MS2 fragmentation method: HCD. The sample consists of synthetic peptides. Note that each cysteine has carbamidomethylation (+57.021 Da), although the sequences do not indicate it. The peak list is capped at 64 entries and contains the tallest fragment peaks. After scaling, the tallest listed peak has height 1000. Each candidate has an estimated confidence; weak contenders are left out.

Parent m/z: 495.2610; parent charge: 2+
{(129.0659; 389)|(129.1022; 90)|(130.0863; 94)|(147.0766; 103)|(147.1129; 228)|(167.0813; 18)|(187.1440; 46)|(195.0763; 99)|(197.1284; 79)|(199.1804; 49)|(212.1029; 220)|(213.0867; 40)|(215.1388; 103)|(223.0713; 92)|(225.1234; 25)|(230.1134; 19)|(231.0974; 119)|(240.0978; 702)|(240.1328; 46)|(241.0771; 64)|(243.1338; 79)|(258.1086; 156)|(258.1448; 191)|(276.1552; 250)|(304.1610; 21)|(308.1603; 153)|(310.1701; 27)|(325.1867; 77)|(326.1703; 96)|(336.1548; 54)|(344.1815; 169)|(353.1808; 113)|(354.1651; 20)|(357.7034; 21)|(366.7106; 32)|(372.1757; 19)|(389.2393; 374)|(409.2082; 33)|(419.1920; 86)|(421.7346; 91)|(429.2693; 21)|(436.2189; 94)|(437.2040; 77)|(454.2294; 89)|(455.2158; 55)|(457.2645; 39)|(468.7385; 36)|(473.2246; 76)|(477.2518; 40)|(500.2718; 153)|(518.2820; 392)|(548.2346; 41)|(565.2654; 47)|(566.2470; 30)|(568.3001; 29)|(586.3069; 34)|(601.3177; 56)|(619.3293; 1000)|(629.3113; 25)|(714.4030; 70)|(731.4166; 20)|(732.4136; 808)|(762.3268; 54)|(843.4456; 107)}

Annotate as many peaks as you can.
- y5, 619.3293
- y6, 732.4136
- b2-H2O, 240.0978
- y4, 518.2820
- y3, 389.2393
- y2, 276.1552
- y1, 147.1129
- y2-H2O, 258.1448
- int LTE, 344.1815
- b2, 258.1086
- y4-H2O, 500.2718
- int TE, 231.0974
- b3-H2O, 353.1808
- y7-NH3, 843.4456
- int LT, 215.1388
- int LTE-H2O, 326.1703
- y1-NH3, 130.0863
- y7-H2O²⁺, 421.7346
- y1-H2O, 129.1022
- b4-H2O, 454.2294
- int EL, 243.1338
- int LT-H2O, 197.1284
- int TELE, 473.2246
- y6-H2O, 714.4030
- y5-H2O, 601.3177
- b4-NH3, 455.2158
- int LT-CO, 187.1440
- int TE-H2O, 213.0867
- int LTEL, 457.2645
- y6²⁺, 366.7106
- y5²⁺, 310.1701
- int EL-H2O, 225.1234
- y6-H2O²⁺, 357.7034
- b3-NH3, 354.1651
- int ELE, 372.1757
- a2, 230.1134

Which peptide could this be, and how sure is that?
EQLTELEK - 0.99

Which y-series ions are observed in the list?
y1, y2, y3, y4, y5 and y6.

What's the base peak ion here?
m/z 619.3293, ion y5, the last 5 residues (TELEK), charge 1+.